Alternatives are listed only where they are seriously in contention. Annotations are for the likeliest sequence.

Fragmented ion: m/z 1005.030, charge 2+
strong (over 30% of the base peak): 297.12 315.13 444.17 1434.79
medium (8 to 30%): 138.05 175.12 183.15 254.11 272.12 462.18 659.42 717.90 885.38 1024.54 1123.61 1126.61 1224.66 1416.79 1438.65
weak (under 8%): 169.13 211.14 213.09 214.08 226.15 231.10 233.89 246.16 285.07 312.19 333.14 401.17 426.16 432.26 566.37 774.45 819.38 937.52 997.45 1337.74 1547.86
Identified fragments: 175.12: y1 | 432.26: y4 | 659.42: y6 | 774.45: y7 | 937.52: y8 | 1024.54: y9 | 1123.61: y10 | 1224.66: y11 | 1337.74: y12 | 1434.79: y13 | 717.90: y13²⁺ | 1547.86: y14 | 333.14: b3 | 462.18: b4 | 1416.79: y13-H2O | 214.08: b2-H2O | 315.13: b3-H2O | 444.17: b4-H2O | 183.15: LP-CO internal | 211.14: LP internal | 213.09: TE-H2O internal | 231.10: TE internal | 312.19: PLT internal
Proposed peptide: (+43.01)-STTELPLTVSYDKVSLGR
How sure: 99%
Modified residues: carbamylation on the N-terminus; Molecular formula: C87H145N23O31; Theoretical neutral mass: 2008.0477 Da; Explained intensity: 72%; Cleavages seen: 12 of 17; Taxon: Homo sapiens; Measured neutral mass: 2008.045 Da; Order not shown by the fragments: S1-T3, K13-V14, S15-G17

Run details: Sample from Homo sapiens. Conditions of this sample: material: lung tissue; clinical group: lung squamous cell carcinoma tumor; method: label-free LC-MS/MS, Q Exactive, basic reversed-phase fractionation; fraction: bRPLC fraction 01. The proteins were cleaved with trypsin. Acquired with HCD fragmentation.